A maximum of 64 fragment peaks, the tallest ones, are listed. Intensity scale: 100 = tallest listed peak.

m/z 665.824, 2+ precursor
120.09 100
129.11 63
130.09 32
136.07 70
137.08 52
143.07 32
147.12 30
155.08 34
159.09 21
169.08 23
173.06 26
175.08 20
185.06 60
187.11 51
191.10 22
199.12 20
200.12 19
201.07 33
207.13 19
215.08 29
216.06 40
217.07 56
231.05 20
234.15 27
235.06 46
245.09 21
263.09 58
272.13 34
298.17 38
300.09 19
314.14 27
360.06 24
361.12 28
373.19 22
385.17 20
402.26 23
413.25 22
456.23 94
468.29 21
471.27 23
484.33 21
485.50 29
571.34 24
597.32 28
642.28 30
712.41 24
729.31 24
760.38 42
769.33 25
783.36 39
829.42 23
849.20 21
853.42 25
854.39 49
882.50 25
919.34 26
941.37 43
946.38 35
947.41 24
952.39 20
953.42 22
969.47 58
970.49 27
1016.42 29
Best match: FDVDAADEK[Label:13C(6)15N(2)]FR[Label:13C(6)15N(4)], secure, 99%
PTMs: a heavy SILAC label on K9 and a heavy SILAC label on R11
Bonds covered: 8 of 10
Protein's organism: Homo sapiens
Precursor neutral mass: 1329.633 Da
Stretches of unproven order: F1-D2, K9-F10
Labelled peaks:
m/z 185.06: y1
m/z 235.06: a2
m/z 245.09: b2-H2O
m/z 263.09: b2
m/z 314.14: y2-H2O
m/z 468.29: y3
m/z 485.50: y8²⁺
m/z 597.32: y4
m/z 712.41: y5
m/z 783.36: y6
m/z 854.39: y7
m/z 952.39: y8-NH3
m/z 969.47: y8
m/z 970.49: y8 M+1

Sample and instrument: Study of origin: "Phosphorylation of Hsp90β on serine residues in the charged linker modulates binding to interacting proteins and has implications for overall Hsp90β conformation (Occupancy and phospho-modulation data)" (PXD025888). The biological material was derived from Homo sapiens. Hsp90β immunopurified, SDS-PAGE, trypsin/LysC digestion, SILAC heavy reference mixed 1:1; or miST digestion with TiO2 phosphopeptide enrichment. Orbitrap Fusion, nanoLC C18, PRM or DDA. Measurements were performed with Orbitrap Fusion as the instrument. Low-resolution MS/MS; allow 0.5 m/z on fragment masses.